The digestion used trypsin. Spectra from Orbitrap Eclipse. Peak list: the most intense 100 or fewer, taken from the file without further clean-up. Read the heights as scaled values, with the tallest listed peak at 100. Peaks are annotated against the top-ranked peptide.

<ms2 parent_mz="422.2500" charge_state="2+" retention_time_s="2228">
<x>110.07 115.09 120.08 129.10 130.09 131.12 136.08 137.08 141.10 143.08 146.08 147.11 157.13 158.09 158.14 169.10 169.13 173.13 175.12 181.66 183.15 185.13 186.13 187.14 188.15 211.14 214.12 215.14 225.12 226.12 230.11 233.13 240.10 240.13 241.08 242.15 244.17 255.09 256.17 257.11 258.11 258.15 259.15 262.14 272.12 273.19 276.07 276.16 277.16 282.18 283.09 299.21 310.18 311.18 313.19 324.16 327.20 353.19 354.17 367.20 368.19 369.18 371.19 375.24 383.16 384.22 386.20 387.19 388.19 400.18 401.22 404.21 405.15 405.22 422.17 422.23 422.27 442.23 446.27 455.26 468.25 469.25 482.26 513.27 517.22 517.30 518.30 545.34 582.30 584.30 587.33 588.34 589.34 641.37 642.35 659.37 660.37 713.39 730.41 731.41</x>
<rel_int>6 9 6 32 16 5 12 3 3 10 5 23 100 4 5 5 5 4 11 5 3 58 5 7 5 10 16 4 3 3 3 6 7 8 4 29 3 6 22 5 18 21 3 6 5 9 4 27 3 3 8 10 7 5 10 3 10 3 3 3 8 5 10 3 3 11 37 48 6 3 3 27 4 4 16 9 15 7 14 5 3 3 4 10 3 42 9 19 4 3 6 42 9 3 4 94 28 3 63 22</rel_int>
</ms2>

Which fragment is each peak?
147.11 = y1, 276.16 = y2, 404.21 = y3, 517.30 = y4, 588.34 = y5, 659.37 = y6, 730.41 = y7, 185.13 = b2, 256.17 = b3, 327.20 = b4, 129.10 = y1-H2O, 130.09 = y1-NH3, 258.15 = y2-H2O, 386.20 = y3-H2O, 387.19 = y3-NH3, 642.35 = y6-NH3, 713.39 = y7-NH3, 157.13 = a2, 299.21 = a4, 115.09 = int AA-CO, 143.08 = int AA, 214.12 = int AAA, 230.11 = int QE-CO, 240.10 = int QE-H2O, 242.15 = int LQ, 258.11 = int QE, 313.19 = int ALQ, 371.19 = int LQE, 384.22 = int AALQ, 442.23 = int ALQE, 158.14 = a2 iso1, 186.13 = b2 iso1, 259.15 = y2-H2O iso1, 277.16 = y2 iso1, 388.19 = y3-NH3 iso1, 405.22 = y3 iso1, 518.30 = y4 iso1, 589.34 = y5 iso1, 660.37 = y6 iso1, 731.41 = y7 iso1

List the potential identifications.
1) LAAALQEK 0.99

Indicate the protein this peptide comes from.
Large ribosomal subunit protein uL10 (rplJ, P9WHE7), residues 161 to 168.

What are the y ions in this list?
y1, y2, y3, y4, y5, y6 and y7.

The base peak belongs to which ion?
The signal at m/z 157.13 corresponds to a2, namely the first 2 residues (LA), charge 1+, minus CO.